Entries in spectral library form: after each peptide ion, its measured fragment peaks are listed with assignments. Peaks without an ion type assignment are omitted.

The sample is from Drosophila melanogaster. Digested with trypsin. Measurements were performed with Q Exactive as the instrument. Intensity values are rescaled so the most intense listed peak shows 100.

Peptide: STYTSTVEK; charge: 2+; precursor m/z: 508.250
72.081:22 [imm(V)],
74.061:19 [imm(T)],
84.045:15 [imm(E-H2O)],
84.081:40 [imm(K-NH3)],
102.055:12 [imm(E)],
129.102:66 [y1-H2O+],
130.086:20 [y1-NH3+],
136.075:100 [imm(Y)],
147.113:39 [y1+],
161.092:56 [a2+],
171.076:14 [b2-H2O+],
189.087:36 [b2+],
237.123:20 [TY-CO internal],
258.146:13 [y2-H2O+],
265.117:6 [TY internal],
276.155:14 [y2+],
334.138:6 [b3-H2O+],
435.186:5 [b4-H2O+],
476.269:6 [y4+],
499.239:6 [prec-H2O++],
563.300:37 [y5+],
664.349:53 [y6+],
827.411:45 [y7+]
Estimated confidence: 0.99